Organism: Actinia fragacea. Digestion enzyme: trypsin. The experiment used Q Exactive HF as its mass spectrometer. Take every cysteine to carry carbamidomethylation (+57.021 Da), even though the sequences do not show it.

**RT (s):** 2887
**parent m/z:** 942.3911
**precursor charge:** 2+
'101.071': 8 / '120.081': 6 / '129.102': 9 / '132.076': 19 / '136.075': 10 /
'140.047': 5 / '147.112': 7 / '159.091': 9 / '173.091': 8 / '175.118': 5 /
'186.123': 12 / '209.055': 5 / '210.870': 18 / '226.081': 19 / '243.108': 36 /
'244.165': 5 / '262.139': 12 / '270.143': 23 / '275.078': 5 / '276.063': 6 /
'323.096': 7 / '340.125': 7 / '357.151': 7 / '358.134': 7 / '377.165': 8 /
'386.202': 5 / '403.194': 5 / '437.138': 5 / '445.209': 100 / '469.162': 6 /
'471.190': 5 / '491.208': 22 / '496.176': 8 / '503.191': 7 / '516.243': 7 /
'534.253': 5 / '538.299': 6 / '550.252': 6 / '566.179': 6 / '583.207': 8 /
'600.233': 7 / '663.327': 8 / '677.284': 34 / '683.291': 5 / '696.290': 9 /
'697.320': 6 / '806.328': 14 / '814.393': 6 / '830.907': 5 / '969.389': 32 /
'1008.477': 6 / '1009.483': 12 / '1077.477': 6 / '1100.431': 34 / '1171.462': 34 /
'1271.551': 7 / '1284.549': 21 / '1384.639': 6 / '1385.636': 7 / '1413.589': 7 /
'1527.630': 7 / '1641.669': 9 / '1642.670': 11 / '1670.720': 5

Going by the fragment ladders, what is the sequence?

The precursor m/z of 942.3911 at charge 2+ translates to a neutral mass of 1882.768 Da.

For the y series, read from the C-terminus and start from water plus a proton (19.018):
y1 147.112: +128.094 = K
y2 262.139: +115.027 = D
y3 377.165: +115.026 = D
y4 491.208: +114.043 = N
y5 677.284: +186.076 = W
y6 806.328: +129.044 = E
y7 969.389: +163.061 = Y
y8 1100.431: +131.042 = M
y9 1171.462: +71.031 = A
y10 1284.549: +113.087 = L/I
y11 1413.589: +129.040 = E
y12 1527.630: +114.041 = N
y13 1641.669: +114.039 = N
Last y ion to whole peptide (MH+): 242.11 = a gap consistent with N + Q

From a start of one proton (1.007), the b ions read from the N-terminal end:
b2 243.108: +242.101 = a gap consistent with N + Q
b3 357.151: +114.043 = N
b4 471.190: +114.039 = N
b5 600.233: +129.043 = E

Putting the steps together: [242.101]NNELAMYEWNDDK. This is not a full sequence. Mass does not tell L from I, so L stands for either.

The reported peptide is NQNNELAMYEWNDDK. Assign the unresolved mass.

Gap 242.101 -> NQ (242.102)
The whole peptide comes to 1882.779 Da, against 1882.768 measured.

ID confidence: 0.90
Identified fragments: y1 (147.11), y2 (262.14), y3 (377.17), y4 (491.21), y5 (677.28), y6 (806.33), y7 (969.39), y8 (1100.43), y9 (1171.46), y10 (1284.55), y11 (1413.59), y12 (1527.63), y13 (1641.67), b2 (243.11), b3 (357.15), b4 (471.19), b5 (600.23), y1-H2O (129.10), b2-NH3 (226.08), b3-NH3 (340.13), b5-NH3 (583.21), b6-NH3 (696.29), int. NNE (358.13), int. ELAM (445.21), imm. Q (101.07), imm. Y (136.08), imm. W (159.09), y13 iso1 (1642.67)